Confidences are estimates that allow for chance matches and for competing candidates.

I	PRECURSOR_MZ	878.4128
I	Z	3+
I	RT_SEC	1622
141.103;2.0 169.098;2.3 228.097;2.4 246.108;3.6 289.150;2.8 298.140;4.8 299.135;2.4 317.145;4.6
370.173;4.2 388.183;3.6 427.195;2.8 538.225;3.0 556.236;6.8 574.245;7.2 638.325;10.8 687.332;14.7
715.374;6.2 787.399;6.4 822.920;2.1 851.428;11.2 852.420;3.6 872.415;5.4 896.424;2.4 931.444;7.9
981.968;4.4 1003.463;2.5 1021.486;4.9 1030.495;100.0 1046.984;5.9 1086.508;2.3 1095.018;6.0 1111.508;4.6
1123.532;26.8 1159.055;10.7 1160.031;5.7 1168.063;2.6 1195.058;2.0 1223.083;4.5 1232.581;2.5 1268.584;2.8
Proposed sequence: TSGAAGEPTC(cam)GAGSPGTLEEGVASGRTR
Certainty: 0.90
Mods: carbamidomethylation on C10; Elemental formula: C104H173N35O43S; Calculated monoisotopic mass: 2632.2147 Da; Mass error: +0.7 ppm; Intensity explained: 77%; Backbone bonds with an ion: 12 of 27; Measured neutral mass: 2632.217 Da
Marked peaks:
228.097,b3-H2O
246.108,b3
289.150,a4
299.135,b4-H2O
317.145,b4
370.173,b5-H2O
388.183,b5
427.195,b6-H2O
556.236,b7-H2O
574.245,b7
715.374,y14++
787.399,y16++
822.920,y17++
851.428,y18++
872.415,prec-H2O+++
931.444,y19++
981.968,y20++
1021.486,y21-H2O++
1030.495,y21++
1086.508,y22-NH3++
1095.018,y22++
1123.532,y23++
1159.055,y24++
1223.083,y26++

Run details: Experimental condition: run type: standard. Precursor fragmentation: HCD. Sample: chemically synthesised peptides.